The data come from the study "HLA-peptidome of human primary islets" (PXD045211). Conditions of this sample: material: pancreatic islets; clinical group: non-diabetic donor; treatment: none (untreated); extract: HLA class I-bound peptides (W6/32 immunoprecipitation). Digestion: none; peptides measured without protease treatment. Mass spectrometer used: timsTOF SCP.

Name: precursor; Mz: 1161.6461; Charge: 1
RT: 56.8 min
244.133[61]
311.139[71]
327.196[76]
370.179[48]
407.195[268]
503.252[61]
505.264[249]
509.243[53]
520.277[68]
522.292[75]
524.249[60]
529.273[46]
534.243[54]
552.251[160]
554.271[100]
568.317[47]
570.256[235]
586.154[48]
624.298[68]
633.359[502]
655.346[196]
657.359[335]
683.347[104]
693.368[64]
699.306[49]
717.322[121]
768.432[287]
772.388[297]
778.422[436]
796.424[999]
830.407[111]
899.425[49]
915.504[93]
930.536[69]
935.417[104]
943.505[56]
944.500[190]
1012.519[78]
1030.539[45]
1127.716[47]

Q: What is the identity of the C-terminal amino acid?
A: L/I, leucine or isoleucine.

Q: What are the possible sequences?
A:
#1 ILYDKYFSL (strong, 90%)

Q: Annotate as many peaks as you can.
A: 529.273 y4, 657.359 y5, 772.388 y6, 505.264 b4, 633.359 b5, 796.424 b6, 943.505 b7, 1030.539 b8, 778.422 b6-18, 1012.519 b8-18, 768.432 a6, 915.504 a7, 244.133 internal DK, 311.139 internal YF, 407.195 internal YDK, 520.277 internal LYDK, 570.256 internal YDKY